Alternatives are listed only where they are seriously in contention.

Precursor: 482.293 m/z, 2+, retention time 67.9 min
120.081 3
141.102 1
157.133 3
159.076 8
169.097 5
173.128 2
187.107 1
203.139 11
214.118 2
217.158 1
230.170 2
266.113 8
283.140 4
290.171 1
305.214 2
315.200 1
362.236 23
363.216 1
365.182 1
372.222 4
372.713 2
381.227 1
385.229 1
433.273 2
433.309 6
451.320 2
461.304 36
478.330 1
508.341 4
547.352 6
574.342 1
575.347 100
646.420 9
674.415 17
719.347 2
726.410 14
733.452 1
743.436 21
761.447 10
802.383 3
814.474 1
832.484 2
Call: (tmtpro)-GVNVSAL
Estimated probability: 99%
Modifications: a TMTpro tag on the N-terminus; Theoretical neutral mass: 962.5721 Da; Backbone bonds with an ion: 6 of 6; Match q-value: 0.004; Protein match: V-type proton ATPase catalytic subunit A (Atp6v1a, A0A1W2Q641); Residues: 167-173; Protein's organism: Rattus norvegicus; Neutral mass: 962.571 Da; Specificity: one end was not made by the enzyme; Order not fixed by the main ion series: none
Explained peaks: y2 +AL (203.139) | y3 +S (290.171) | b1 +(tmtpro)-G (362.236) | b2 +V (461.304) | b3 +N (575.347) | b4 +V (674.415) | b5 +S (761.447) | b6 +A (832.484) | b5-H2O (743.436) | b6-H2O (814.474) | a2 (433.309) | a3 (547.352) | a4 (646.420) | a5 (733.452) | int(SA) (159.076) | int(VS-H2O) (169.097) | int(VS) (187.107) | int(VN) (214.118) | intact tag (305.214)

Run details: Sampled organism(s): Rattus norvegicus. Sample conditions: material: hippocampus; time: young adult (8 weeks old at start); tmt mix: ethanol gavage and water gavage rats; fraction: 24. Protein digestion was performed with trypsin. Spectrometer: Q Exactive HF.